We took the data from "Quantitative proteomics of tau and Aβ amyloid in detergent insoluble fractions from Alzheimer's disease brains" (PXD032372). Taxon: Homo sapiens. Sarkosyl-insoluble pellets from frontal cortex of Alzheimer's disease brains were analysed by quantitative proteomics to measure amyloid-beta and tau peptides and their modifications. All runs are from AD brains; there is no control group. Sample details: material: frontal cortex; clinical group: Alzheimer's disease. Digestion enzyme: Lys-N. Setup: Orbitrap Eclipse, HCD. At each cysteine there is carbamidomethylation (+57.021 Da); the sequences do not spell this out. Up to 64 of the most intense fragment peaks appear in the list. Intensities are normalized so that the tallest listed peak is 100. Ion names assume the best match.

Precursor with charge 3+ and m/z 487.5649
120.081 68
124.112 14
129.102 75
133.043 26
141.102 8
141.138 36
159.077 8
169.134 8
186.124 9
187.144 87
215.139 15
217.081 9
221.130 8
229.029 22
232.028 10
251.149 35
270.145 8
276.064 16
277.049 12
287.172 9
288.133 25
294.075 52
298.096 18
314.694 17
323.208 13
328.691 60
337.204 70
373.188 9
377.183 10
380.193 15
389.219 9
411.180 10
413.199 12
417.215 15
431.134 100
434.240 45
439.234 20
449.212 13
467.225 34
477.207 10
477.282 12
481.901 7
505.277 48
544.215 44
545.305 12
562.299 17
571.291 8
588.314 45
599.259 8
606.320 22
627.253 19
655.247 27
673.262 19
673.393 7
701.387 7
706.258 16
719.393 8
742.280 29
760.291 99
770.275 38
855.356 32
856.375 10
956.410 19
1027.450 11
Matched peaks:
| m/z | ion |
|---|---|
| 294.075 | y2 |
| 431.134 | y3 |
| 544.215 | y4 |
| 673.262 | y5 |
| 760.291 | y6 |
| 956.410 | y8 |
| 1027.450 | y9 |
| 186.124 | b2 |
| 287.172 | b3 |
| 434.240 | b4 |
| 505.277 | b5 |
| 588.314 | b6 |
| 276.064 | y2-H2O |
| 655.247 | y5-H2O |
| 742.280 | y6-H2O |
| 855.356 | y7-H2O |
| 270.145 | b3-NH3 |
| 417.215 | b4-NH3 |
| 571.291 | b6-NH3 |
| 477.282 | a5 |
| 159.077 | int GT |
| 217.081 | int SE |
| 251.149 | int LH |
| 298.096 | int HC |
| 377.183 | int GTFA |
| 380.193 | int ELH |
| 411.180 | int LHC |
| 467.225 | int SELH |
| 120.081 | imm. F |
| 133.043 | imm. C(cam) |
Putative IDs:
- KGTFAT[Dehydrated]LSELHCD 50%
- KGTFATLS[Dehydrated]ELHCD 20%
Neutral mass: 1459.673 Da